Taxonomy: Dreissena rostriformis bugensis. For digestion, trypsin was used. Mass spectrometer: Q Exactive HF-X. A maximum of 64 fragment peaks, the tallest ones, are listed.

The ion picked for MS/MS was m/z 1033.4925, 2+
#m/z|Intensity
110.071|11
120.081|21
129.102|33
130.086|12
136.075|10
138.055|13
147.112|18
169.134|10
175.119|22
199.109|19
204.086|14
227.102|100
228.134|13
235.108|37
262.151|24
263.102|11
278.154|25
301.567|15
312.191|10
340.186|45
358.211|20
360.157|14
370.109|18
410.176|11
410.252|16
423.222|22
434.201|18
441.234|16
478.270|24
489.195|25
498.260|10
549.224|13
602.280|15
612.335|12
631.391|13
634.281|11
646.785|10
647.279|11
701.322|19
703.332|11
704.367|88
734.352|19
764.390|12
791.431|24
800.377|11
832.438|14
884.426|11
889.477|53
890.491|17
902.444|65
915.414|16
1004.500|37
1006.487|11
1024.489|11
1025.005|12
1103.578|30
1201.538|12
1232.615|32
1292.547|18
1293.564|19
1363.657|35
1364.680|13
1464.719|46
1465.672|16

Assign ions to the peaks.
120.08 (imm. F); 129.10 (y1-H2O); 130.09 (y1-NH3); 147.11 (y1); 199.11 (int. PE-CO); 227.10 (int. PE); 235.11 (a2); 263.10 (b2); 278.15 (y2); 340.19 (int. PEL); 360.16 (b3); 441.23 (int. PELT); 478.27 (y4); 489.20 (b4); 602.28 (b5); 703.33 (b6); 704.37 (y6); 889.48 (y8); 902.44 (y16(2+)); 1004.50 (y9); 1024.49 (parent-H2O(2+)); 1103.58 (y10); 1232.62 (y11); 1363.66 (y12); 1464.72 (y13)

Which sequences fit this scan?
DFPELTMEVDGKPESIMK
Posterior probability: 0.99

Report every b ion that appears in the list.
b2, b3, b4, b5 and b6.

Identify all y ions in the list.
y1, y2, y4, y6, y8, y9, y10, y11, y12, y13 and y16.